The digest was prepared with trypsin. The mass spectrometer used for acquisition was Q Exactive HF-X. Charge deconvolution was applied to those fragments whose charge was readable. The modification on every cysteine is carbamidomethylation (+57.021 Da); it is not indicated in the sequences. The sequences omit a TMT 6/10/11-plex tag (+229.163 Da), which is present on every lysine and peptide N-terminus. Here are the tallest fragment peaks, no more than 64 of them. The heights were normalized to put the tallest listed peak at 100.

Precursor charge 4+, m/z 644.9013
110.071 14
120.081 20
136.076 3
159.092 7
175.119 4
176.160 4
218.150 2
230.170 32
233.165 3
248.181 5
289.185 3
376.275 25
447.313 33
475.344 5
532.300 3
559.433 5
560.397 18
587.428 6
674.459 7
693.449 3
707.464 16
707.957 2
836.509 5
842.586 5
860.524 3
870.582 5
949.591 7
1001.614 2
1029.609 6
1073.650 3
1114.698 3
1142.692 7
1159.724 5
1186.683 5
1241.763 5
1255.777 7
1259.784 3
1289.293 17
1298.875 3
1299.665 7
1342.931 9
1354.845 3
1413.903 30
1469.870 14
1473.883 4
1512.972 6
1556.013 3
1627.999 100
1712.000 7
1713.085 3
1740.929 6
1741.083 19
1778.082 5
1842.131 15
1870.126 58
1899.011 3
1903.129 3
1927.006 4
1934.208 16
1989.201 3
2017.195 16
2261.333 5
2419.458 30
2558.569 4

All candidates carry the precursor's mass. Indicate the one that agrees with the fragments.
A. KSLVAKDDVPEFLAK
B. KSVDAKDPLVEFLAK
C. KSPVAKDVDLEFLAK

C; KSPVAKDVDLEFLAK. Per candidate, the matched b and y ions number 11 for A, 11 for B and 17 for C.

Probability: 99%
Matched peaks:
- b9, 1627.999
- b11, 1870.126
- y2, 447.313
- tag ion, 230.170
- b7, 1413.903
- y1, 376.275
- F immonium, 120.081
- b10, 1741.083
- y3, 560.397
- b12, 2017.195
- y4, 707.464
- a11, 1842.131
- b2, 674.459
- y6, 949.591
- b1, 587.428
- b8, 1512.972
- y5, 836.509
- a1, 559.433
- b4, 870.582
- a4, 842.586
- a12, 1989.201
- b6, 1298.875
- a10, 1713.085
- y13, 1903.129